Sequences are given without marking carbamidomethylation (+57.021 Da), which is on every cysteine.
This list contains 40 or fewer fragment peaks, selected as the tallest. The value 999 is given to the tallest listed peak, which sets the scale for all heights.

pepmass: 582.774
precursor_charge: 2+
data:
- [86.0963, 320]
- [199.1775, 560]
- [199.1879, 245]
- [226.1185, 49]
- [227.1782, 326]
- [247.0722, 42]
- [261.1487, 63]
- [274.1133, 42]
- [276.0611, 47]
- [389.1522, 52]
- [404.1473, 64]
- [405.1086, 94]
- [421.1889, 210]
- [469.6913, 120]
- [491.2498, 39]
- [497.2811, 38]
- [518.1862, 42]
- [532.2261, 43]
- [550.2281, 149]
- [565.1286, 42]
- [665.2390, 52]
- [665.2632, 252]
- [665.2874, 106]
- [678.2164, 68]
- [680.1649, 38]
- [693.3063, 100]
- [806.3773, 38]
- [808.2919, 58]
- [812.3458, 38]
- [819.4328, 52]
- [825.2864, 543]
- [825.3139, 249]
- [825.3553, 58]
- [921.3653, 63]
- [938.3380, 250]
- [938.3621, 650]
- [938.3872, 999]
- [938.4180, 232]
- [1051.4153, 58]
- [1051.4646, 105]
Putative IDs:
1) LILCDECNK (99%)
Modifications: only the fixed ones | Calculated monoisotopic mass: 1163.5315 Da | Bond coverage: 6 of 8 | Observed mass: 1163.533 Da | Stretches of unproven order: C7-K9
Annotation: {"938.3621": "y7", "199.1775": "a2", "825.2864": "y6", "227.1782": "b2", "86.0963": "immonium L/I", "665.2632": "y5", "421.1889": "y3", "550.2281": "y4", "469.6913": "y7^2+", "1051.4646": "y8", "405.1086": "int CDE", "404.1473": "y6-H2O^2+", "921.3653": "y7-NH3", "389.1522": "int LCD", "532.2261": "y4-H2O"}

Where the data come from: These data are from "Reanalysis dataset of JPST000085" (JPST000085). The sample originates from Homo sapiens. The sample: strain: 585A1 induced pluripotent stem cell line; material: cells. The proteins underwent trypsin digestion. Instrument | TripleTOF 5600.